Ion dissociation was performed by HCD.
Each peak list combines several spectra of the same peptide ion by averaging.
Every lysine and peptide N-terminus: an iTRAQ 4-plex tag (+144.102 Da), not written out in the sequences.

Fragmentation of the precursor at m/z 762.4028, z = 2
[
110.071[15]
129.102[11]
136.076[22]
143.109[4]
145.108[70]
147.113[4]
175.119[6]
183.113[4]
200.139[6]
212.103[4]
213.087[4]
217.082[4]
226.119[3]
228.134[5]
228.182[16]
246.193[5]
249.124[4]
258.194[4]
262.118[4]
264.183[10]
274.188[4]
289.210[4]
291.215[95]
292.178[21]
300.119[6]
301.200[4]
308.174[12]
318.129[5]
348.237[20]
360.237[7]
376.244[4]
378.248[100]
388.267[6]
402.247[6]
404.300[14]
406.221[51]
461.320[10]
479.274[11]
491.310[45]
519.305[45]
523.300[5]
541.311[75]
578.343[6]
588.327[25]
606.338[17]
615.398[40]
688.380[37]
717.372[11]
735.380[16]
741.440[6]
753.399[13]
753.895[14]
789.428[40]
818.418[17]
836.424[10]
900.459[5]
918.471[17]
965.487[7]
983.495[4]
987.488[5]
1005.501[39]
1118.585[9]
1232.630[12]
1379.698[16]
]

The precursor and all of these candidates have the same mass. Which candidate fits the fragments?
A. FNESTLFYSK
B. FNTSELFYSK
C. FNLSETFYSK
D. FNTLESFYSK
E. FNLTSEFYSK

C, peptide FNLSETFYSK. Compare the matched b and y ions: 10 for A, 10 for B, 16 for C, 10 for D and 12 for E.

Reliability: firm
Interpreted peaks: 136.08 imm Y, 145.11 cleaved tag, 200.14 internal-NL-CO, 217.08 internal-SE, 228.13 internal-NL, 249.12 internal-TF, 264.18 a1, 274.19 y1-NH3, 291.22 y1, 292.18 b1, 300.12 internal-SET-H2O, 318.13 internal-SET, 360.24 y2-H2O, 378.25 y2, 406.22 b2, 491.31 a3, 519.31 b3, 523.30 y3-H2O, 541.31 y3, 578.34 a4, 588.33 b4-H2O, 606.34 b4, 688.38 y4, 717.37 b5-H2O, 735.38 b5, 753.40 prec-H2O++, 753.90 prec-NH3++, 789.43 y5, 818.42 b6-H2O, 836.42 b6, 900.46 y6-H2O, 918.47 y6, 965.49 b7-H2O, 983.50 b7, 987.49 y7-H2O, 1005.50 y7, 1118.59 y8, 1232.63 y9